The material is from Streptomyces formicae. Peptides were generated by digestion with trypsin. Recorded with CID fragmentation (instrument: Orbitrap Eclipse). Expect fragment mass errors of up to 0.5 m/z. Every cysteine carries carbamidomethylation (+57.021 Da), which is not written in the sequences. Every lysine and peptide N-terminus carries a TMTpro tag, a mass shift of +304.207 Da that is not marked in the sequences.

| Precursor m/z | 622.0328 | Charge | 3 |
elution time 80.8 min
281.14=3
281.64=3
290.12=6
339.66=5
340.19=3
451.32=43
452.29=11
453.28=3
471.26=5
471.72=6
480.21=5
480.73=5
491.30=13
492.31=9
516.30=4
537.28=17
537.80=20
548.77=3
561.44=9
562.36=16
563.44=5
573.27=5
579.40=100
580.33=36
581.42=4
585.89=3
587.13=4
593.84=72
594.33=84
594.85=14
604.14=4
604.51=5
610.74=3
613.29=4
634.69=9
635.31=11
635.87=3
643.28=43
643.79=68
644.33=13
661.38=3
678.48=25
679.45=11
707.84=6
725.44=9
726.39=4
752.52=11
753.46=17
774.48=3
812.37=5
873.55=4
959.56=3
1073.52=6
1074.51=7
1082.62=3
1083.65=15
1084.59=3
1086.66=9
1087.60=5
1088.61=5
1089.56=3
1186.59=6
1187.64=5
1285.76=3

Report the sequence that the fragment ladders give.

Neutral precursor mass: 1863.077 Da, from m/z 622.0328 at charge 3+.

For the y series, read from the C-terminus and start from water plus a proton (19.018):
y1 451.32: +432.30 = K(+304.21)
y2 579.40: +128.08 = Q
y3 678.48: +99.08 = V
Last y ion to MH+: 1185.60 = a gap, left open

Starting from a proton (1.007), the b series reads from the N-terminus:
b ion 562.36: +561.35 = maybe A + W, or C(+57.02) + P, or E + Q, or R + T, after taking off the terminal +304.21; order not shown
b ion 725.44: +163.08 = Y
b ion 812.37: +86.93 = S
b ion 959.56: +147.19 = F
b ion 1073.52: +113.96 = N
b ion 1186.59: +113.07 = L/I
b ion 1285.76: +99.17 = V
Beyond the last b ion, up to the whole peptide (MH+, less water): 560.31 = maybe K(+304.21) + Q; order not shown

From these steps alone: <gap 561.35>YSFNLVQK. Mass does not tell L from I, so L stands for either.

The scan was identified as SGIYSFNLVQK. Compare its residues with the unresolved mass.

(+304.21)-SGI accounts for the 561.35 gap (calc. 561.345).
Peptide mass: 1863.075 Da (calculated).

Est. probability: 0.99
Explained peaks: y2 = 579.40, b8^2+ = 593.84, b9^2+ = 643.79, y1 = 451.32, y2 isotope = 580.33, y3 = 678.48, b7^2+ = 537.28, b3 = 562.36, y1 isotope = 452.29, y3 isotope = 679.45, b4 = 725.44, y7-18^2+ or y2-18 = 561.44, b7 = 1073.52, b8 = 1186.59, b3 isotope = 563.44, b6-18^2+ = 471.26, b8 isotope = 1187.64, b6^2+ = 480.21, b5 = 812.37, b4 isotope = 726.39, y4-17 = 774.48, b9 = 1285.76, b6 = 959.56